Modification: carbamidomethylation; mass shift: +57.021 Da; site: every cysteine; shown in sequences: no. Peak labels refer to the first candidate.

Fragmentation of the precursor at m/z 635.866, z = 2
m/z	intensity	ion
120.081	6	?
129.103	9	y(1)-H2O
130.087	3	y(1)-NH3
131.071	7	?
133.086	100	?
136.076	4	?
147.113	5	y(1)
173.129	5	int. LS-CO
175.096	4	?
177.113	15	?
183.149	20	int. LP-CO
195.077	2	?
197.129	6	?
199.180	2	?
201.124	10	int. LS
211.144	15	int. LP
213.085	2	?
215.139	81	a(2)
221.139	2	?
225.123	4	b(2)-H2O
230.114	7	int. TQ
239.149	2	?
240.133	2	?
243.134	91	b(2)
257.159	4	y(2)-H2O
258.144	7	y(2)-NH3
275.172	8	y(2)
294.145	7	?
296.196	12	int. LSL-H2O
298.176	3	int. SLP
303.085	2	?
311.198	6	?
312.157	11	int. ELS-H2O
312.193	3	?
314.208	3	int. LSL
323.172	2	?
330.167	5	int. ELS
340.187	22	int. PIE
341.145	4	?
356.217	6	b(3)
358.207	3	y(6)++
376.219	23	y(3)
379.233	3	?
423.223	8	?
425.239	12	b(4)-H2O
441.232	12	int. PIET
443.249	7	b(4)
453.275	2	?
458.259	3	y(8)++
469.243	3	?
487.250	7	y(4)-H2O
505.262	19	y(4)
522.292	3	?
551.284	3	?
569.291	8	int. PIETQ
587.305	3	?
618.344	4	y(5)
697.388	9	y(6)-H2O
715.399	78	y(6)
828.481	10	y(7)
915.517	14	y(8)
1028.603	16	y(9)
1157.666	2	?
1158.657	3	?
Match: IELSLPIETQK (99%)
PTMs: none
Elemental formula: C57H99N13O19
Bonds covered: 9 of 10
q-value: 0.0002
Observed mass: 1269.717 Da
Order taken from the database: I1-E2

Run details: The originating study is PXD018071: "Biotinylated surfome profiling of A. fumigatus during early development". The origin of the sample is Aspergillus fumigatus CEA10. Recorded for this sample: strain: CEA10; extract: SDS buffer extract. Proteins were digested with trypsin. Run on Q Exactive HF.